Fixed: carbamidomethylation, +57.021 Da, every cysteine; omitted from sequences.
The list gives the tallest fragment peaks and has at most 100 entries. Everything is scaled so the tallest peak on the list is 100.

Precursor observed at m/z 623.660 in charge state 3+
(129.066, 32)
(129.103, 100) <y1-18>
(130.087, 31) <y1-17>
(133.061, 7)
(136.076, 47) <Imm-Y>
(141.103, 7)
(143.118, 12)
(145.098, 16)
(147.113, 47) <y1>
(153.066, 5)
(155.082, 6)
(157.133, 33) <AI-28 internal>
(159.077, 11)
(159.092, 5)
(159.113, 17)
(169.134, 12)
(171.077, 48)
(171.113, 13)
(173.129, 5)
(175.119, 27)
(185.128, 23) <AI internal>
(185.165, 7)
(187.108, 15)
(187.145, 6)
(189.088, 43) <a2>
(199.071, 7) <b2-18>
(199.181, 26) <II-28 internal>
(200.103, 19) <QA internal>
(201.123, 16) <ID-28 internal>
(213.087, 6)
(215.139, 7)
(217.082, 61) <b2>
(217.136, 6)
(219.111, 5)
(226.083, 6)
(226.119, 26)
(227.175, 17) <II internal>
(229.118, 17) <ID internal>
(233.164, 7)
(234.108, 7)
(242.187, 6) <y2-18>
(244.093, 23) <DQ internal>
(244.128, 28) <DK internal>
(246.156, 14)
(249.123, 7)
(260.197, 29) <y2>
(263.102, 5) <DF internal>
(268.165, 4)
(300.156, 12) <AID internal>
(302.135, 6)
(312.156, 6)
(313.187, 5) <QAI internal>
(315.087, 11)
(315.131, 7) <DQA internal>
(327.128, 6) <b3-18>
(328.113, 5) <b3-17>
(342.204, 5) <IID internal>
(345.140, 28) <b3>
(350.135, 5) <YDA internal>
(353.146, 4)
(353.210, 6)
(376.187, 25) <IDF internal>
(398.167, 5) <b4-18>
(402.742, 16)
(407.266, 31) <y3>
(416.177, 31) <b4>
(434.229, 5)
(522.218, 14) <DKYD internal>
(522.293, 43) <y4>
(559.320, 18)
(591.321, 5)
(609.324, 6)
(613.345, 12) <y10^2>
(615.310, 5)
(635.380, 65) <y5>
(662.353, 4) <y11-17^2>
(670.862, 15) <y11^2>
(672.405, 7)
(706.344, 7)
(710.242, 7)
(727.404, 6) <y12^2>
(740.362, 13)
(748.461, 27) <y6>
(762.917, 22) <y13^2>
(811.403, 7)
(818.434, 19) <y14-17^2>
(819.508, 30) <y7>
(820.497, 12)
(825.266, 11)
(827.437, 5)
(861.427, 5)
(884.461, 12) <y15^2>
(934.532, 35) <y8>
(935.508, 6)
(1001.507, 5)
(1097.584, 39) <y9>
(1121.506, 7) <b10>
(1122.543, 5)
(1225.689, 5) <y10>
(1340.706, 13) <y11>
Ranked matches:
1. TDQAIDKYDAIIDFLK | firm, 99%
Modifications: none | Calculated monoisotopic mass: 1867.9567 Da | Backbone bonds with an ion: 15 of 15 | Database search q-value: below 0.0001 | Protein match: Type 3 secretion system ATPase (MXAN_2442, Q1D9L1) | Species: Myxococcus xanthus | Observed mass: 1867.958 Da

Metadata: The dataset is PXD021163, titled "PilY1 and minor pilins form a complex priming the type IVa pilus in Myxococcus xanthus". Source organism: Myxococcus xanthus DK 1622. Sample details: strain: DK1622 derivative. The digestion used trypsin. Instrument = Q Exactive.